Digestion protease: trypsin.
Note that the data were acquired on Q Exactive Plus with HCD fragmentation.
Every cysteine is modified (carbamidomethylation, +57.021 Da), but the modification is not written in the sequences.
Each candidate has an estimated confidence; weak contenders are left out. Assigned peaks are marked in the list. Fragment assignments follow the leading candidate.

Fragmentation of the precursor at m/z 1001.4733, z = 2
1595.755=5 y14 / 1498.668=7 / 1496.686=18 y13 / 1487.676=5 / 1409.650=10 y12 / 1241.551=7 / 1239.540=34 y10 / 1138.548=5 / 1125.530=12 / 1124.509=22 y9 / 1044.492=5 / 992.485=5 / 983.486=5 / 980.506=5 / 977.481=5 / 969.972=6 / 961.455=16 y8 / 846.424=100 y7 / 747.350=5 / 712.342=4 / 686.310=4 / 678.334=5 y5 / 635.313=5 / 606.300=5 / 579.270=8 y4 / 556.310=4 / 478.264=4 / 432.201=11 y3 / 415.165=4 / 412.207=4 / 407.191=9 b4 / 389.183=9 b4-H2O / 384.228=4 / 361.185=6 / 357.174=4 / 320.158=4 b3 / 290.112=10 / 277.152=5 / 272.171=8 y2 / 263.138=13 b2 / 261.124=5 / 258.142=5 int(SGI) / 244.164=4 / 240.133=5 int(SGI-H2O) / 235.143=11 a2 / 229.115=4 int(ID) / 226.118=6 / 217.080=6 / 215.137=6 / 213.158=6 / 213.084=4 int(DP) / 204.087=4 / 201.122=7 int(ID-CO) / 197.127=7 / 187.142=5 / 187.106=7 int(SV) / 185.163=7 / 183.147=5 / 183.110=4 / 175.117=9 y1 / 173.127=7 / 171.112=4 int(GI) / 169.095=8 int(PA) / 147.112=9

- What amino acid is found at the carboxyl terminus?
  Arginine (R).

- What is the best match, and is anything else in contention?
  #1 VYGSVSGIDYDPAVFCPR [0.99]

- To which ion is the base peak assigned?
  m/z 846.424 represents y7, namely the last 7 residues (PAVFCPR), charge 1+.

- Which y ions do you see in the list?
  y1, y2, y3, y4, y5, y7, y8, y9, y10, y12, y13 and y14.

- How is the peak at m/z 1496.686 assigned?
  The signal at m/z 1496.686 corresponds to y13, namely the last 13 residues (SGIDYDPAVFCPR), charge 1+.

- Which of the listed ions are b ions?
  b2, b3 and b4.